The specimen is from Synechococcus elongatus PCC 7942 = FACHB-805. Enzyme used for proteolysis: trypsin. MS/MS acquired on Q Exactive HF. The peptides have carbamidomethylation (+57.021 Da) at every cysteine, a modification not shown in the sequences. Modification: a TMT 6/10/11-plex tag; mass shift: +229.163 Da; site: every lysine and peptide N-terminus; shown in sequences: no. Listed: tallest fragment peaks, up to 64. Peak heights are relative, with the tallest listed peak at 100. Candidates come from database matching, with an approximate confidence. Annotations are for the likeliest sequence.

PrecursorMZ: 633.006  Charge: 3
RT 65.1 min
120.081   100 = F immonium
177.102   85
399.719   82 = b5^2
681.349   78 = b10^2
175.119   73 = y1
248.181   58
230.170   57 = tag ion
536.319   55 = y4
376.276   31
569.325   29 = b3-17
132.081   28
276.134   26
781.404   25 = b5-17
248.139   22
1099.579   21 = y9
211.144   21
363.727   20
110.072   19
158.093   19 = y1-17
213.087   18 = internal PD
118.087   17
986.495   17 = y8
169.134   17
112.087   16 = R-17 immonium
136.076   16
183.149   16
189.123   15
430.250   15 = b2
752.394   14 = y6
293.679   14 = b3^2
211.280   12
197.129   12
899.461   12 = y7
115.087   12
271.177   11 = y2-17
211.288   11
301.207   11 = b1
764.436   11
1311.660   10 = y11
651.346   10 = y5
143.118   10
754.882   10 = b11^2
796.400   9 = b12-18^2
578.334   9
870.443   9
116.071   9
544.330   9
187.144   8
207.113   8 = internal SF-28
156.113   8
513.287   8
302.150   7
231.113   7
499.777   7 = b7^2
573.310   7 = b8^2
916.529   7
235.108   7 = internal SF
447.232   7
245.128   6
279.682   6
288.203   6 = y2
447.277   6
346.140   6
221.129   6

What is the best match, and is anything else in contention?
AERPDLSFTDFTLR
Match probability: 0.99